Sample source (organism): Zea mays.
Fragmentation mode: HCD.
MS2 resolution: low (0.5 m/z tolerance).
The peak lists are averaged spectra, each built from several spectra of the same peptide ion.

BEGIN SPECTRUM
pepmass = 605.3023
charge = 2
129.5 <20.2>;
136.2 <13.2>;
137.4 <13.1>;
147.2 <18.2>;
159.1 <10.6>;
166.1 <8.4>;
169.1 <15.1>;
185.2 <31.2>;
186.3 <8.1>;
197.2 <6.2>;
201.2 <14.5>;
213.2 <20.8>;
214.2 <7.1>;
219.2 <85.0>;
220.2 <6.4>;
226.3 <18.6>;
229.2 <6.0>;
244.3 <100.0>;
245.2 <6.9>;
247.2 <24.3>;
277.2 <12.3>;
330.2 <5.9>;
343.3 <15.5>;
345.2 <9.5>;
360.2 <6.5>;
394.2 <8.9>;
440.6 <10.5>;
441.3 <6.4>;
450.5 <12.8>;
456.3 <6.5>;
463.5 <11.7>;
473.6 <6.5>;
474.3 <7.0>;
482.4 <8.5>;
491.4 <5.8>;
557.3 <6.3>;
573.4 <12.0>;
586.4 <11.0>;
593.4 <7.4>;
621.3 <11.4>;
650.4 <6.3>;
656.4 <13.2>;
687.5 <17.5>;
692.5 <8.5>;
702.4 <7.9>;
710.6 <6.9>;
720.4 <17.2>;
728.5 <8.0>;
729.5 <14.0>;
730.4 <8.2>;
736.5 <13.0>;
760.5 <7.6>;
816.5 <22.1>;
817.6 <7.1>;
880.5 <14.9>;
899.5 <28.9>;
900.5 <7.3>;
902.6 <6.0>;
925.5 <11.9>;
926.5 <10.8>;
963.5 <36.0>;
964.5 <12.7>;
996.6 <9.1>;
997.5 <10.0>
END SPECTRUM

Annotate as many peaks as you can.
- 147.2: y1
- 159.1: Imm-W
- 219.2: a2
- 226.3: y2-H2O
- 229.2: b2-H2O
- 244.3: y2
- 247.2: b2
- 343.3: y3
- 394.2: b3
- 482.4: y8++
- 586.4: y5
- 687.5: y6
- 816.5: y7
- 817.6: y7 M+1
- 963.5: y8
- 964.5: y8 M+1

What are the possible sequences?
FVM[Oxidation]ETGWVPK (99%)

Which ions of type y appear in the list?
y1, y2, y3, y5, y6, y7 and y8.

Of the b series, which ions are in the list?
b2 and b3.

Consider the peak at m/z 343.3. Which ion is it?
The ion y3 accounts for m/z 343.3: the last 3 residues (VPK), charge 1+.

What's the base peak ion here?
m/z 244.3, ion y2, the last 2 residues (PK), charge 1+.